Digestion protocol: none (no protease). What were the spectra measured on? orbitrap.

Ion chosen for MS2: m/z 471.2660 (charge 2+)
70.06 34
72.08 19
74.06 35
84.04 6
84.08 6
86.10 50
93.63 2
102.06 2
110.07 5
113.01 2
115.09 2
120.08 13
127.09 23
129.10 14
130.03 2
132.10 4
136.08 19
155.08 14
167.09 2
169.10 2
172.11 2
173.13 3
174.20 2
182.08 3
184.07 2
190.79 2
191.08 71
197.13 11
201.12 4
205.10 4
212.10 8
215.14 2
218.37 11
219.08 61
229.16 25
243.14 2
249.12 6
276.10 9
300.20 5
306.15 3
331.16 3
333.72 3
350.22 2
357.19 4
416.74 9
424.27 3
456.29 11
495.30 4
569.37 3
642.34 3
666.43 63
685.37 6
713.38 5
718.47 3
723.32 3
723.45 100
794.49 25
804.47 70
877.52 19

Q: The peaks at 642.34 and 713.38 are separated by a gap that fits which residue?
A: The separation is 71.04, consistent with alanine (A) at residue mass 71.04.

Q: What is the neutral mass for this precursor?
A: It comes to 940.517 Da, via (m/z − 1.00728) × 2.

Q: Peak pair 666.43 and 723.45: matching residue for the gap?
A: Difference 57.02, in line with glycine (G) (residue mass 57.02).

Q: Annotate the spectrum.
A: 132.10 y1; 229.16 y2; 456.29 y4; 666.43 y6; 333.72 y6++; 723.45 y7; 794.49 y8; 219.08 b2; 276.10 b3; 642.34 b6; 713.38 b7; 357.19 b7++; 155.08 b2-CH4SO; 212.10 b3-CH4SO; 191.08 a2; 169.10 AP internal; 424.27 GPLR internal; 70.06 immonium P; 86.10 immonium L/I

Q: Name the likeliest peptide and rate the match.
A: M(+15.99)AGPLRAPL
Match confidence: very high, 99%

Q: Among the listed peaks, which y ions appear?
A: y1, y2, y4, y6, y7 and y8.